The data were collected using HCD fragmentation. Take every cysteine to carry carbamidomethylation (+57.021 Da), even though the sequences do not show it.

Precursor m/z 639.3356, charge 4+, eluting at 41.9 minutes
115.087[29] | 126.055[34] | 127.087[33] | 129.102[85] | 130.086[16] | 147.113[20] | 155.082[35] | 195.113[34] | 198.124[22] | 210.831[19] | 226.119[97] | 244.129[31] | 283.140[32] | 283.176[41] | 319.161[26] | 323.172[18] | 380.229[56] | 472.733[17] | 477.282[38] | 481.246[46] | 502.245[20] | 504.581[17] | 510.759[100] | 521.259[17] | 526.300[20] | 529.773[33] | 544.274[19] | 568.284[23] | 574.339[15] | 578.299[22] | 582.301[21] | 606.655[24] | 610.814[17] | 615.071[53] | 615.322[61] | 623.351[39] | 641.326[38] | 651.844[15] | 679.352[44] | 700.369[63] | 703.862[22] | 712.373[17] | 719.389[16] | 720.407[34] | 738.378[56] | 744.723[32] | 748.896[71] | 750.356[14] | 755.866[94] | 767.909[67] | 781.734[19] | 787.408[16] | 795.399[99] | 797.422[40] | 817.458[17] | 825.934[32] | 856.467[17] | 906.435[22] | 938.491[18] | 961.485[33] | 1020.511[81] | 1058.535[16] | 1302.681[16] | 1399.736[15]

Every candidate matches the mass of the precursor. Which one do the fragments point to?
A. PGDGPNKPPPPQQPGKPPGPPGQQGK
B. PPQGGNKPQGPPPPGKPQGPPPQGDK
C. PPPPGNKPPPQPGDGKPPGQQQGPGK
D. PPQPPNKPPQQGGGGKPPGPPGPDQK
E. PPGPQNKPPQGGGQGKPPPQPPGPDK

B, namely PPQGGNKPQGPPPPGKPQGPPPQGDK.

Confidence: 99%
Marked peaks: 147.113 = y1 +K | 319.161 = y3 +GD | 544.274 = y5 +PQ | 641.326 = y6 +P | 738.378 = y7 +P | 795.399 = y8 +G | 1020.511 = y10 +PQ | 510.759 = y10 2+ | 1302.681 = y13 +PGK | 651.844 = y13 2+ | 1399.736 = y14 +P | 700.369 = y14 2+ | 748.896 = y15 2+ +P | 797.422 = y16 2+ +P | 825.934 = y17 2+ +G | 938.491 = y19 2+ +PQ | 744.723 = y23 3+ | 787.408 = y24 3+ +Q | 615.071 = y25 4+ +P | 195.113 = b2 +PP | 323.172 = b3 +Q | 679.352 = b7 | 961.485 = b10 +PQG | 481.246 = b10 2+ | 1058.535 = b11 +P | 529.773 = b11 2+ | 578.299 = b12 2+ +P | 703.862 = b15 2+ +PPG | 767.909 = b16 2+ +K | 129.102 = y1-H2O | 130.086 = y1-NH3 | 244.129 = y2-H2O | 906.435 = y9-NH3 | 502.245 = y10-NH3 2+ | 472.733 = b10-NH3 2+ | 521.259 = b11-NH3 2+ | 127.087 = int. GP-CO | 155.082 = int. GP | 198.124 = int. PQ-CO | 226.119 = int. PQ | 283.140 = int. PQG | 283.176 = int. PGK | 380.229 = int. PPGK | 477.282 = int. PPPGK | 574.339 = int. PPPPGK | 582.301 = int. PQGGNK | 615.322 = y25 4+ 13C